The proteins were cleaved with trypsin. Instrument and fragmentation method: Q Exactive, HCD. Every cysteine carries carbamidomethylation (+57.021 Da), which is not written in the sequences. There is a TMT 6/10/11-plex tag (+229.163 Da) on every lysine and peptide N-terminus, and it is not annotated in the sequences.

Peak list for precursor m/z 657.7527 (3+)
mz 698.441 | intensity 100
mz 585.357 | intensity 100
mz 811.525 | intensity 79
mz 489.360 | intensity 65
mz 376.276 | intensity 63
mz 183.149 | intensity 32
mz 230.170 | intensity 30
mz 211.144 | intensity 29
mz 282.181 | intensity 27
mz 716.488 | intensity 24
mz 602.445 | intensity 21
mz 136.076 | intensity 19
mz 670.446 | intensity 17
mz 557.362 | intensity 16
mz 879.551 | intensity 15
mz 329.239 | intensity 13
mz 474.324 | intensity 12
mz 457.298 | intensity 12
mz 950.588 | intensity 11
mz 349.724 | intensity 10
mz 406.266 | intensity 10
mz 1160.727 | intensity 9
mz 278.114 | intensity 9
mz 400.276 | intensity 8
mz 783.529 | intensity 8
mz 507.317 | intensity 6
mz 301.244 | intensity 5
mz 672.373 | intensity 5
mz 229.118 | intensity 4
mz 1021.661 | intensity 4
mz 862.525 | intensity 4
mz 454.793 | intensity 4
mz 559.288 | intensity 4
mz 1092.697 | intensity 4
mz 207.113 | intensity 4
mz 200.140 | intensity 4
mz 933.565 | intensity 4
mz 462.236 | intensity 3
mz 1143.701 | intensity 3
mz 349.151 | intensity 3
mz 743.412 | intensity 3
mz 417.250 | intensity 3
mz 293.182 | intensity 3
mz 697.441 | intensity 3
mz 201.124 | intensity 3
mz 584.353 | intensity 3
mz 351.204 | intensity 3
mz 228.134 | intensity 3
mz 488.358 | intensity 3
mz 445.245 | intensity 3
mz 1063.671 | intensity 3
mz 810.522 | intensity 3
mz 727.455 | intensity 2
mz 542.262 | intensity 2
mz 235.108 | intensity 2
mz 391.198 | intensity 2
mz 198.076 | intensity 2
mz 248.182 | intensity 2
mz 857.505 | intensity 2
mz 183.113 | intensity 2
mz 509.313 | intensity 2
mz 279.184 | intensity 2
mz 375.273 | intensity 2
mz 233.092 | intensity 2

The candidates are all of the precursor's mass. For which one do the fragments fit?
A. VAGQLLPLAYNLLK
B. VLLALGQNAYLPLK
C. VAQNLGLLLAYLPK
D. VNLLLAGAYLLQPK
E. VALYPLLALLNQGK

Candidate A.

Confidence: 0.99
Explained peaks: [(376.276, "y1"), (489.360, "y2"), (602.445, "y3"), (716.488, "y4"), (879.551, "y5"), (950.588, "y6"), (1063.671, "y7"), (1160.727, "y8"), (329.239, "b1"), (400.276, "b2"), (457.298, "b3"), (585.357, "b4"), (698.441, "b5"), (811.525, "b6"), (1021.661, "b8"), (1092.697, "b9"), (862.525, "y5-17"), (933.565, "y6-17"), (1143.701, "y8-17"), (301.244, "a1"), (557.362, "a4"), (670.446, "a5"), (783.529, "a6"), (183.149, "LP-28 internal"), (200.140, "NL-28 internal"), (207.113, "AY-28 internal"), (211.144, "LP internal"), (228.134, "NL internal"), (235.108, "AY internal"), (278.114, "YN internal"), (282.181, "PLA internal"), (349.151, "AYN internal"), (391.198, "YNL internal"), (445.245, "PLAY internal"), (462.236, "LAYN internal"), (559.288, "PLAYN internal"), (672.373, "PLAYNL internal"), (136.076, "Imm-Y"), (230.170, "cleaved tag")]